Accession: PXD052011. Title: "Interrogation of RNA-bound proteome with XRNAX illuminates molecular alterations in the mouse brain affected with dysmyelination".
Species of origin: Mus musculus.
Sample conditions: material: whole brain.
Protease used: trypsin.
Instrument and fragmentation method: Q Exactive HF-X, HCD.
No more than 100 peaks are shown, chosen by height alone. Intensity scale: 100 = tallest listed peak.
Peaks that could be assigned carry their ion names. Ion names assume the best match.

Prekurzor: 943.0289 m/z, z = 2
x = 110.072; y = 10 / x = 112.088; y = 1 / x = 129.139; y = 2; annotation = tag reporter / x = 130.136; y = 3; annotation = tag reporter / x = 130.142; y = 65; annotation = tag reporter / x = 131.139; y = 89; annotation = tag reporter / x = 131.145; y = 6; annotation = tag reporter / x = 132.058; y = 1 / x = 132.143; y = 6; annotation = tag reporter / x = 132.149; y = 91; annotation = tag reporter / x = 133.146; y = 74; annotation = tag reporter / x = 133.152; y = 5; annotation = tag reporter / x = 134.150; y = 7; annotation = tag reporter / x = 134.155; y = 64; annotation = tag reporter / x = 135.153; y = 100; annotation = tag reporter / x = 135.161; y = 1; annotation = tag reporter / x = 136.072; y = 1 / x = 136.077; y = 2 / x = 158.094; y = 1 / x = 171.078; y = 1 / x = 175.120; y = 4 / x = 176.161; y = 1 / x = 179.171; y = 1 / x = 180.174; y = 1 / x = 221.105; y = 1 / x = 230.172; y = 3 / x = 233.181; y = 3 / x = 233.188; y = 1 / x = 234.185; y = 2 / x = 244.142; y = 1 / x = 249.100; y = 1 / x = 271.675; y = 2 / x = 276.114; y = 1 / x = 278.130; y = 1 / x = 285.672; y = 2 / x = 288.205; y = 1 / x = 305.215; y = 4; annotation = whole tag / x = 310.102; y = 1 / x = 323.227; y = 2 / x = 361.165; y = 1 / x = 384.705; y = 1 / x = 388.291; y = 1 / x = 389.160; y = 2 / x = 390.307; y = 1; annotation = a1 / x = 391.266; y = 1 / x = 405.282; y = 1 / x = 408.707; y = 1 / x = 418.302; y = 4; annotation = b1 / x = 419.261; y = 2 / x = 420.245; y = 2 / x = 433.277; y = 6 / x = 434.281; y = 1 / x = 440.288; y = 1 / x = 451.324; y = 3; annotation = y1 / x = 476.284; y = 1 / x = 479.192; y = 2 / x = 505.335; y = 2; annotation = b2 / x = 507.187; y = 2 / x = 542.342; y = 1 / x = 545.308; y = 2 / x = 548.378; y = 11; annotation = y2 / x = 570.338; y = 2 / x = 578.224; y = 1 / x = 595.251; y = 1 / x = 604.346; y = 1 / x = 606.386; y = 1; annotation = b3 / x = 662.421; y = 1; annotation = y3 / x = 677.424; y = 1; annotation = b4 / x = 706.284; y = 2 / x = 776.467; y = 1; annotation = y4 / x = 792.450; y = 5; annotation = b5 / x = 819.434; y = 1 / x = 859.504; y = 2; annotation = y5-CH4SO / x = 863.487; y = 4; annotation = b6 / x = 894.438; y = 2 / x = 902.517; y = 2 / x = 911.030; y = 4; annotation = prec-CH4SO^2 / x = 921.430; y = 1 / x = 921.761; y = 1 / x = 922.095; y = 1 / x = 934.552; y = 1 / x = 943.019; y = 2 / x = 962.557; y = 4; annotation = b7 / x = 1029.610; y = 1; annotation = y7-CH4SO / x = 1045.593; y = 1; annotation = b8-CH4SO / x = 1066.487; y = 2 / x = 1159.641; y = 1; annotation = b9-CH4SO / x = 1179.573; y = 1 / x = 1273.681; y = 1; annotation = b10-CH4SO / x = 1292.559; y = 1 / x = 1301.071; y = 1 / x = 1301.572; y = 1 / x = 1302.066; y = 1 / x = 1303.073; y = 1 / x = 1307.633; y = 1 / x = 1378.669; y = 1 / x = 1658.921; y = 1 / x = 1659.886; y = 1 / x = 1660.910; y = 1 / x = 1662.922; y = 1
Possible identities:
1. (tmtpro)-LSTADAVM(ox)NNPK(tmtpro) - 99%
Modifications: a TMTpro tag on the N-terminus, oxidation on M8 and a TMTpro tag on K12
Monoisotopic mass: 1884.0272 Da
Bonds covered: 11 of 11
Protein's organism: Bos taurus
Measured neutral mass: 1884.043 Da
Termini: one end was not made by the enzyme